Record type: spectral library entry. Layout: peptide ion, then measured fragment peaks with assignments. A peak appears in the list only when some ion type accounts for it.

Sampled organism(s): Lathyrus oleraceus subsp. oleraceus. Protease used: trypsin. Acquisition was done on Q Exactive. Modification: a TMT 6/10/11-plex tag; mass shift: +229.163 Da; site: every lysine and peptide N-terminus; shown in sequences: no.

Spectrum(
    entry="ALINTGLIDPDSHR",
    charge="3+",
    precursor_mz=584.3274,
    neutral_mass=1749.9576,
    m_z=[110.072, 158.092, 175.119, 213.087, 225.098, 229.118, 230.170, 273.212, 301.207, 306.148, 329.182, 382.184, 386.296, 399.210, 414.291, 497.212, 499.381, 514.236, 527.375, 594.263, 611.289, 641.418, 724.459, 726.315, 742.467, 781.476, 782.466, 799.487, 839.399, 884.576, 912.574],
    ab=[15, 6, 34, 5, 8, 4, 31, 5, 31, 7, 10, 6, 13, 54, 69, 3, 6, 15, 62, 9, 100, 38, 27, 13, 10, 5, 5, 46, 7, 4, 6],
    ann=["imm. H", "y1-NH3", "y1", "internal-DP", "internal-SH", "internal-ID", "tag ion", "a1", "b1", "y5 2+", "internal-INT", "y3-NH3", "a2", "y3", "b2", "y4-NH3", "a3", "y4", "b3", "y5-NH3", "y5", "b4", "b5-H2O", "y6", "b5", "b6-H2O", "b6-NH3", "b6", "y7", "a7", "b7"]
)
Certainty: 0.99